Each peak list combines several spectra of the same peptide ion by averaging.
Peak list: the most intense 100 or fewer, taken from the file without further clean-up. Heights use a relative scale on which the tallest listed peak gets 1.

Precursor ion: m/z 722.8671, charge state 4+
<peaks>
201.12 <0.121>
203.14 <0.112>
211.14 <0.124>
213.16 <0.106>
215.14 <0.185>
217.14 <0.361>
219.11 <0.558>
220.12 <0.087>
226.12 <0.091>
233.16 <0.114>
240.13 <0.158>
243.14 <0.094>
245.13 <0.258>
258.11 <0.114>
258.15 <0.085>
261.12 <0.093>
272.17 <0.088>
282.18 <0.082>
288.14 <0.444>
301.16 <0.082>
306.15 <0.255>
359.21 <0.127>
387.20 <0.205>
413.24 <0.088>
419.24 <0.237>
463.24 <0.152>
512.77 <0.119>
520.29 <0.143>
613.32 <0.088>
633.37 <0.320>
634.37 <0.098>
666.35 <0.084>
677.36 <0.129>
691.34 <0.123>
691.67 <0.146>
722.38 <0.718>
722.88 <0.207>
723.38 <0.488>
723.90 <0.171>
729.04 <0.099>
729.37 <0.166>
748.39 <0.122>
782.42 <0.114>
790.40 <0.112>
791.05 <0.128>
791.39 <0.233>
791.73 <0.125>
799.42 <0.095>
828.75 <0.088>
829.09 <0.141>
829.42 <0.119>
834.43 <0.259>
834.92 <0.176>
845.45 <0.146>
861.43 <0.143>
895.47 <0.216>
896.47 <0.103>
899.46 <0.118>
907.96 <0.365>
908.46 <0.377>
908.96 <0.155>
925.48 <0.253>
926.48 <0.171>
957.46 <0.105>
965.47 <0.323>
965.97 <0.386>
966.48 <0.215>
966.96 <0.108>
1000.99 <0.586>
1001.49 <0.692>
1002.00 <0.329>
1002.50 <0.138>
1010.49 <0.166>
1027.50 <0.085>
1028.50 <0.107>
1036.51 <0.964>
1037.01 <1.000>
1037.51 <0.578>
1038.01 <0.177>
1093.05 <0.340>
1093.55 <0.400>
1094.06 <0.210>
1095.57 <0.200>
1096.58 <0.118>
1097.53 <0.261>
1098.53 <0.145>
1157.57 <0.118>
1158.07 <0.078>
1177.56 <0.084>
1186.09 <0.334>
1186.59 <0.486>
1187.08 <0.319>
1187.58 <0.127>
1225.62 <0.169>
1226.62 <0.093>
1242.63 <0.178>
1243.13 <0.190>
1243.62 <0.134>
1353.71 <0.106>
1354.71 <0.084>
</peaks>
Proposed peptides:
1) FASVLGEIAADFAQDKKSDFDLTPFR 99%
Modifications: none; Formula: C132H198N32O41; Calculated monoisotopic mass: 2887.4392 Da; Intensity explained: 79%; Residues the ladder does not order: F1-A2, A13-D15, P24-R26
Peaks accounted for: y18++ isotope = 1037.01 | y18++ = 1036.51 | y17++ isotope = 1001.49 | y17++ = 1000.99 | y18++ 2nd isotope = 1037.51 | b2 = 219.11 | y21++ isotope = 1186.59 | b3-H2O = 288.14 | y19++ isotope = 1093.55 | y16++ isotope = 965.97 | y15++ isotope = 908.46 | y15++ = 907.96 | internal PF-CO = 217.14 | y19++ = 1093.05 | y21++ = 1186.09 | y17++ 2nd isotope = 1002.00 | y16++ = 965.47 | y5 = 633.37 | y21++ 2nd isotope = 1187.08 | y9 = 1097.53 | y14++ = 834.43 | internal PF = 245.13 | b3 = 306.15 | y3 = 419.24 | y21+++ isotope = 791.39 | y7 = 895.47 | y16++ 2nd isotope = 966.48 | y19++ 2nd isotope = 1094.06 | parent++++ = 722.88 | b4-H2O = 387.20 | y22++ isotope = 1243.13 | internal LT = 215.14 | y22++ = 1242.63 | y18++ 3rd isotope = 1038.01 | y14++ isotope = 834.92 | y10 = 1225.62 | y19+++ isotope = 729.37 | y8 = 1010.49 | internal ASV-H2O = 240.13 | y15++ 2nd isotope = 908.96 | y18+++ isotope = 691.67 | y9 isotope = 1098.53 | y4 = 520.29 | y22+++ isotope = 829.09 | y17++ 3rd isotope = 1002.50 | y22++ 2nd isotope = 1243.62 | y11++ = 677.36 | y21+++ = 791.05 | y21++ 3rd isotope = 1187.58 | y21+++ 2nd isotope = 791.73 | y18+++ = 691.34 | y6 = 748.39 | y22+++ 2nd isotope = 829.42 | y20++ = 1157.57 | internal AAD = 258.11 | b22+++ = 790.40 | internal VL = 213.16 | y11 = 1353.71 | y7 isotope = 896.47 | y19+++ = 729.04 | y5 isotope = 634.37 | internal EI = 243.14 | y10 isotope = 1226.62 | y10++ = 613.32 | y22+++ = 828.75 | internal LGEI = 413.24 | b2 isotope = 220.12 | y18-H2O++ = 1027.50 | internal ASV = 258.15 | y11 isotope = 1354.71 | y21-NH3++ = 1177.56 | y20++ isotope = 1158.07

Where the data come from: Derived from Escherichia coli. Fragmentation mode: HCD.